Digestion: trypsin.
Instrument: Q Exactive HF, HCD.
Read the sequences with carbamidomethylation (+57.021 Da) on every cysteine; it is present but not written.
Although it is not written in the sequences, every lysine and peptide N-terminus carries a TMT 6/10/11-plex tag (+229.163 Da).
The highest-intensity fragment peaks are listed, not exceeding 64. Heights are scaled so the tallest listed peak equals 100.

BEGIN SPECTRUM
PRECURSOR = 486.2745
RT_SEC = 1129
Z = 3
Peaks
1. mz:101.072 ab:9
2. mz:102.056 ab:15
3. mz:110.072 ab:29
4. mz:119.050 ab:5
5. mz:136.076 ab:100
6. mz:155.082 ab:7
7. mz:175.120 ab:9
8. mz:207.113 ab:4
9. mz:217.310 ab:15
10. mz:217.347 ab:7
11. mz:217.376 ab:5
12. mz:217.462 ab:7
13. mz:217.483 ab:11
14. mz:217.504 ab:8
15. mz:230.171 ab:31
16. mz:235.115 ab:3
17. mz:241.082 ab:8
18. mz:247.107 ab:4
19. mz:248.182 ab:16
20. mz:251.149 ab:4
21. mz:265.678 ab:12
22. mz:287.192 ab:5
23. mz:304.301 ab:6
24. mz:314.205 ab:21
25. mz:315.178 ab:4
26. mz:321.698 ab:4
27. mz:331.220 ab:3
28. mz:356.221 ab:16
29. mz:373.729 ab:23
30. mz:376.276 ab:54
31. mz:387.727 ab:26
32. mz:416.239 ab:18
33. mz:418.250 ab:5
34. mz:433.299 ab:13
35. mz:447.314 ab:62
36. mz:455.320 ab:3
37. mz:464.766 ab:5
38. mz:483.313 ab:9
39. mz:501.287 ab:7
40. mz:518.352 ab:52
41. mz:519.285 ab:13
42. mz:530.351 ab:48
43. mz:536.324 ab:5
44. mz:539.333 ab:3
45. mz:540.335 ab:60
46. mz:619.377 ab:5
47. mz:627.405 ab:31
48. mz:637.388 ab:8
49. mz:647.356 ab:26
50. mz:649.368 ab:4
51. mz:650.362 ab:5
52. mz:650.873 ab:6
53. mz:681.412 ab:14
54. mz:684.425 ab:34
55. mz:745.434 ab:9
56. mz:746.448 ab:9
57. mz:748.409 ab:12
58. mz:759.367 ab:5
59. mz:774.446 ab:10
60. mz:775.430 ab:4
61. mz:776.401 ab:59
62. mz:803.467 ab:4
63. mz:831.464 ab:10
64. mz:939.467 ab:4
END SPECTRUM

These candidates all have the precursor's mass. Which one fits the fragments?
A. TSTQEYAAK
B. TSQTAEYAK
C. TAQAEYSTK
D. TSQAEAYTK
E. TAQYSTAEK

Answer A: TSTQEYAAK.

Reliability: secure, 99%
Explained peaks:
  376.28 y1
  447.31 y2
  518.35 y3
  681.41 y4
  331.22 b1
  418.25 b2
  647.36 b4
  776.40 b5
  939.47 b6
  501.29 b3-H2O
  759.37 b5-NH3
  748.41 a5
  101.07 imm Q
  102.06 imm E
  136.08 imm Y
  230.17 tag ion
Likely also present: GPVGPHGPPGK/3 at m/z 486.63, with y2 433.30, b3 483.31, y3 530.35, b4 540.34, y4 627.41, b5 637.39, y5 684.43, b6 774.45, b7 831.46